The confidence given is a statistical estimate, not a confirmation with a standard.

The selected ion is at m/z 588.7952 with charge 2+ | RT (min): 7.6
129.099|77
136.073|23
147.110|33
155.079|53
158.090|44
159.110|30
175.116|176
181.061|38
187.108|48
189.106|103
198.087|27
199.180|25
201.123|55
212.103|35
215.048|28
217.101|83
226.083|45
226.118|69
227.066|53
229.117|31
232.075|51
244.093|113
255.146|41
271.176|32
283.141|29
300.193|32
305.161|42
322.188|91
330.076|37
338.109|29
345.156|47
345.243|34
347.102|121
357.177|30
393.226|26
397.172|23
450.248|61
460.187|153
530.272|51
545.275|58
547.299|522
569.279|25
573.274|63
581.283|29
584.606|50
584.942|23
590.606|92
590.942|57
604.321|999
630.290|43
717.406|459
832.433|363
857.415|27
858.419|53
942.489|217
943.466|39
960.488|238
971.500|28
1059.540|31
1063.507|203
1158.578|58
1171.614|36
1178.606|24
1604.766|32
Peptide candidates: {"LCQDLGPGAFR": "high"}
Chemical formula: C51H81N15O15S
Precursor mass error: +0.1 ppm
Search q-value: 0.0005
Annotated peaks: y6+ (604.321), y5+ (547.299), y7+ (717.406), y8+ (832.433), y9+ (960.488), y9-H2O+ (942.489), y10+ (1063.507), y1+ (175.116), b4+ (460.187), CQD internal (347.102), QD internal (244.093), a2+ (189.106), y2+ (322.188), b2+ (217.101), PGA internal (226.118), b5+ (573.274), y4+ (450.248), a5+ (545.275), DL-CO internal (201.123), CQ internal (232.075), y5-NH3+ (530.272), b3+ (345.156), y1-NH3+ (158.090), b6+ (630.290), y2-NH3+ (305.161), y9-NH3+ (943.466), GPG internal (212.103), DL internal (229.117), QDL internal (357.177), GPGA internal (283.141), y3+ (393.226)

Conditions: Digestion of the proteins employed trypsin. Data were collected on Q Exactive.